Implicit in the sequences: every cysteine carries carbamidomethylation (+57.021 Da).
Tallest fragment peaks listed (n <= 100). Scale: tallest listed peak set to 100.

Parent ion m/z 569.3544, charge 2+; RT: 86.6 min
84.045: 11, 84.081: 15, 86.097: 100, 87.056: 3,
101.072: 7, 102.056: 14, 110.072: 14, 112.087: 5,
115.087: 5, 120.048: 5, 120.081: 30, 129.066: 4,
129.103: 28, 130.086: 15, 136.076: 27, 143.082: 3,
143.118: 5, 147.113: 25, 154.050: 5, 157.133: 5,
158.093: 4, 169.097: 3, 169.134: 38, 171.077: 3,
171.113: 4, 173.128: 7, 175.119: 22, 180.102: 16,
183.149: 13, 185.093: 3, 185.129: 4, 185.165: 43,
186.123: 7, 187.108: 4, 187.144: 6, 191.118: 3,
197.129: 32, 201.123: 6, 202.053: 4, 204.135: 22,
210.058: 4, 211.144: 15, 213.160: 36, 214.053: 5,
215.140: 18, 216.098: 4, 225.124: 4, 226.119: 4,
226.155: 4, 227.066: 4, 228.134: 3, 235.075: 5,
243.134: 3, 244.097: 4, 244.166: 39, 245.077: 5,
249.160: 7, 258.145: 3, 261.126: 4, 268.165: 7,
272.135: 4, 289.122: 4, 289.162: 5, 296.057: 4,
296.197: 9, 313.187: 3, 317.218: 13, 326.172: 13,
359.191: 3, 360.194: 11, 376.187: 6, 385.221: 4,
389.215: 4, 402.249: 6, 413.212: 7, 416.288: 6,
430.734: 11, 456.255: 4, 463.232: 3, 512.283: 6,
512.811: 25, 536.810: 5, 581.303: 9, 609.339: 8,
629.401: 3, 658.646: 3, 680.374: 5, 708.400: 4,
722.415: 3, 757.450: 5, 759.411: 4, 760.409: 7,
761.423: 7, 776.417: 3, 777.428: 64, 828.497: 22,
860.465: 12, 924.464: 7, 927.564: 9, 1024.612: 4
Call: IPVAQNVVIGK
Confidence: 0.99
Not ruled out: -
Formula: C52H92N14O14
Organism: Caenorhabditis elegans
Measured neutral mass: 1136.694 Da
Annotated peaks:
  84.045 immonium Q-NH3
  84.081 immonium K-NH3
  86.097 immonium L/I
  87.056 immonium N
  101.072 immonium Q
  129.103 y1-H2O
  130.086 y1-NH3
  147.113 y1
  183.149 a2
  186.123 y2-H2O
  187.108 y2-NH3
  204.135 y2
  211.144 b2
  268.165 internal PVA
  313.187 internal NVV
  317.218 y3
  413.212 internal VAQN
  416.288 y4
  512.811 y10^2
  609.339 internal PVAQNV
  629.401 y6
  722.415 b7
  757.450 y7
  828.497 y8
  927.564 y9
  1024.612 y10

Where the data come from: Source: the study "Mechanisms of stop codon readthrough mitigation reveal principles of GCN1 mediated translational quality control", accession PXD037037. Species in the dataset: Caenorhabditis elegans and Homo sapiens. Digestion enzyme: trypsin. Instrument and fragmentation method: Q Exactive HF, HCD.